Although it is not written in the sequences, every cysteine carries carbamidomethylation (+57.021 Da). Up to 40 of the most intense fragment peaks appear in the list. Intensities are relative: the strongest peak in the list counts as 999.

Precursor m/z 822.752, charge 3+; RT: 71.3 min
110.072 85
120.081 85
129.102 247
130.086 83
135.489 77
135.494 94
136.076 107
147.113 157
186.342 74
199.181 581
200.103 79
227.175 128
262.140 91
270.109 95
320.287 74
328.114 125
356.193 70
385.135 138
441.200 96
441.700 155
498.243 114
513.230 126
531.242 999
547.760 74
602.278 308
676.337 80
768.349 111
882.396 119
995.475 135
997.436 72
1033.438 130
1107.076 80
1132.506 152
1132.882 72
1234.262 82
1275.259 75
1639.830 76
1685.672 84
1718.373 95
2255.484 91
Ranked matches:
1. ILPDDLAQQNLIVSNTEAPGDDK: 90%
Elemental formula: C105H172N28O40
Calculated mass: 2465.2286 Da
Intensity explained: 63%
Bond coverage: 7 of 22
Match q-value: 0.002
Protein: Desmocollin-2 (Dsc2, P55292)
Position in protein: 727-749
Organism: Mus musculus
Observed mass: 2465.234 Da
Labelled peaks:
110.072 85 n/a
120.081 85 n/a
129.102 247 y1-18
130.086 83 y1-17
135.489 77 n/a
135.494 94 n/a
136.076 107 n/a
147.113 157 y1
186.342 74 n/a
199.181 581 a2
200.103 79 int(AQ)
227.175 128 b2
262.140 91 y2
270.109 95 int(PGD)
320.287 74 n/a
328.114 125 int(PDD)
356.193 70 int(QNL)
385.135 138 int(PGDD)
441.200 96 int(LPDD)
441.700 155 n/a
498.243 114 n/a
513.230 126 y5-18
531.242 999 y5
547.760 74 n/a
602.278 308 y6
676.337 80 n/a
768.349 111 n/a
882.396 119 n/a
995.475 135 n/a
997.436 72 n/a
1033.438 130 y10
1107.076 80 n/a
1132.506 152 y11
1132.882 72 n/a
1234.262 82 n/a
1275.259 75 n/a
1639.830 76 n/a
1685.672 84 n/a
1718.373 95 n/a
2255.484 91 n/a

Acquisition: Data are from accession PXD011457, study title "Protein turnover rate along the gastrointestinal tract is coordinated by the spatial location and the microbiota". The sample is from Mus musculus. Recorded for this sample: fraction: SAX fraction pH 3. Peptides were generated by digestion with trypsin. MS2 fragmentation method: HCD.